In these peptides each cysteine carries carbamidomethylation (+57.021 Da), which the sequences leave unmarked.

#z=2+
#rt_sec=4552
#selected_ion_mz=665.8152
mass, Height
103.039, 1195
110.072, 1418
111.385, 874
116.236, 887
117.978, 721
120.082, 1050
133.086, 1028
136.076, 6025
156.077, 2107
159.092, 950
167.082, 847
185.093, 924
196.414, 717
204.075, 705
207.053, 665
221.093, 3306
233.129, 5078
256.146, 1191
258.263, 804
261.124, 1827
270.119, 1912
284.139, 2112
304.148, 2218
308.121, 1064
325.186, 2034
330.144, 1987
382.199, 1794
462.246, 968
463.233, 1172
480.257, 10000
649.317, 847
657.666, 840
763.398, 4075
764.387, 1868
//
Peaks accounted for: y1 (156.077), y2 (270.119), y4 (480.257), y6 (763.398), y6++ (382.199), b2 (221.093), b3 (308.121), y4-H2O (462.246), y4-NH3 (463.233), y5-NH3 (649.317), internal SP-H2O (167.082), internal SP (185.093), internal PY-CO (233.129), internal PW-CO (256.146), internal PY (261.124), internal PW (284.139), internal PLN (325.186), imm. H (110.072), imm. Y (136.076), imm. W (159.092)
Peptide matches:
1. YGSPYPWPLNH: confident, 99%
Chemical formula: C65H83N15O16 | Share of listed intensity explained: 76% | Bonds covered: 6 of 10 | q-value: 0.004 | Protein: Metaxin-2 (Mtx2, O88441) | Taxon: Mus musculus | Precursor neutral mass: 1329.616 Da | Specificity: one end was not made by the enzyme | Order taken from the database: Y1-G2, P4-Y5, P6-W7, P8-L9

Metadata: The specimen is from Mus musculus. The protease used was trypsin. Spectra from Q Exactive HF.